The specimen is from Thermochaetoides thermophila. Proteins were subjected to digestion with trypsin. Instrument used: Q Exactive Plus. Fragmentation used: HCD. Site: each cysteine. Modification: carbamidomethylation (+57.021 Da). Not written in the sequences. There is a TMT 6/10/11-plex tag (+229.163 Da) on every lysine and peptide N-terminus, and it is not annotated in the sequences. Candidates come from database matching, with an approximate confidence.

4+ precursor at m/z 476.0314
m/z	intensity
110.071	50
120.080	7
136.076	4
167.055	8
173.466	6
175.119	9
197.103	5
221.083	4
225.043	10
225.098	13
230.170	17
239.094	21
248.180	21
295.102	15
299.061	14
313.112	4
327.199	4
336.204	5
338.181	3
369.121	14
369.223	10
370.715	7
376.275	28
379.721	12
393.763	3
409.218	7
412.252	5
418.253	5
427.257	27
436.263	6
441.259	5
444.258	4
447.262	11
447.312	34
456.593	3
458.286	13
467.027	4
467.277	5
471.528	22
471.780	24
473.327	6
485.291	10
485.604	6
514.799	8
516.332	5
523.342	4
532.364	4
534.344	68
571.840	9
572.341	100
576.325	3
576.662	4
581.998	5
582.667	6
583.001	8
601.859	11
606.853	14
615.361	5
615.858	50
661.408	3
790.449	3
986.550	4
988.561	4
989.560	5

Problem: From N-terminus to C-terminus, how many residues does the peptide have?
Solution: Its length is 11 residues.

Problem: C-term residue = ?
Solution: K (lysine).

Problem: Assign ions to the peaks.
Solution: {"y1": 376.28, "y2": 447.31, "y3": 534.34, "y4(2+)": 336.20, "y5(2+)": 379.72, "y7": 986.55, "b3(2+)": 393.76, "b4(2+)": 458.29, "b6(2+)": 572.34, "b7(2+)": 615.86, "b8(3+)": 456.59, "b9(3+)": 485.60, "y3-H2O": 516.33, "y4-H2O(2+)": 327.20, "y5-H2O(2+)": 370.72, "b7-H2O(2+)": 606.85, "precursor-H2O(4+)": 471.53, "precursor-NH3(4+)": 471.78, "int SH-CO": 197.10, "int SH": 225.10, "int KQE": 615.36, "H immonium": 110.07, "cleaved tag": 230.17}

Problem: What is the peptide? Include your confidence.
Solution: {"AKQELDSHSAK": 0.99}

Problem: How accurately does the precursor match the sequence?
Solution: Calculated m/z: 476.0319; error: -1.1 ppm.

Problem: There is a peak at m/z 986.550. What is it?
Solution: The peak at m/z 986.550 is the ion y7, which here means the last 7 residues (LDSHSAK), charge 1+.

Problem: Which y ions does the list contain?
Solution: y1, y2, y3, y4, y5 and y7.